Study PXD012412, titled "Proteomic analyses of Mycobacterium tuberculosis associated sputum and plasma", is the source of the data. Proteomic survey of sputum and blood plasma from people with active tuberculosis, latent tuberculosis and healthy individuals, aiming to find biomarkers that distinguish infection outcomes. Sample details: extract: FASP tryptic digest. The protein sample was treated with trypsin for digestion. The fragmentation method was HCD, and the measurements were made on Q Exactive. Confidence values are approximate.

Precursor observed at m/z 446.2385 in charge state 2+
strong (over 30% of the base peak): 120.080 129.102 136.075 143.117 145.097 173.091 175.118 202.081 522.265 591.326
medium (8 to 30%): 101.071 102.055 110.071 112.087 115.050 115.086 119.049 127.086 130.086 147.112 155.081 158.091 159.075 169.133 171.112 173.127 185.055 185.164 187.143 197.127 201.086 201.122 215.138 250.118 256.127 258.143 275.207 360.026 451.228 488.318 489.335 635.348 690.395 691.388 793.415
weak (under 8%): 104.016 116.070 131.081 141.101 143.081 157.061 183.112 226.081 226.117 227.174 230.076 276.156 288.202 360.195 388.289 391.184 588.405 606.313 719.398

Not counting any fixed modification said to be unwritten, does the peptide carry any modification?
No.

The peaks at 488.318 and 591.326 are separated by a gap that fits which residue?
They sit 103.008 apart, and that matches cysteine (C) (residue mass 103.009).

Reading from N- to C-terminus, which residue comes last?
Arginine, R.

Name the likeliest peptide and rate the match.
1) SNVCTLVR, confident, 99%

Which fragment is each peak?
mz,ion
112.087,immonium R-NH3
158.091,y1-NH3
175.118,y1
185.055,b2-NH3
202.081,b2
488.318,y4
591.326,y5
690.395,y6

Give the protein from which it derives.
Neutrophil elastase (ELANE, P08246, Homo sapiens), residues 184 to 191.

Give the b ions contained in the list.
b2.